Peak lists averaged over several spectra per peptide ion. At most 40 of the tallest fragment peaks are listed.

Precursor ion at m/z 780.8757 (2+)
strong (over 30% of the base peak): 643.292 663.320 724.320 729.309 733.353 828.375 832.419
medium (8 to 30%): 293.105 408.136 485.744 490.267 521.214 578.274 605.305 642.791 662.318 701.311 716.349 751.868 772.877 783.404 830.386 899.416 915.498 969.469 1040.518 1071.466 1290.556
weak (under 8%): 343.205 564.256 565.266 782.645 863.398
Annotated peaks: 733.353 (y7), 832.419 (y8), 729.309 (b6), 828.375 (b7), 643.292 (y12 2+ iso1), 724.320 (y13 2+), 662.318 (y6), 578.274 (y11 2+), 490.267 (y4), 969.469 (y9), 642.791 (y12 2+), 1071.466 (b10), 899.416 (b8), 701.311 (a6), 293.105 (internal YE), 408.136 (internal YED), 521.214 (b4), 1040.518 (y10), 605.305 (y5), 343.205 (y3)
Best hit: LYEDAHVAGDFAPR
Estimated probability: 99%
Elemental formula: C70H101N19O22 | Backbone bonds with an ion: 11 of 13

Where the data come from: The material is from Zea mays. Fragmented using CID.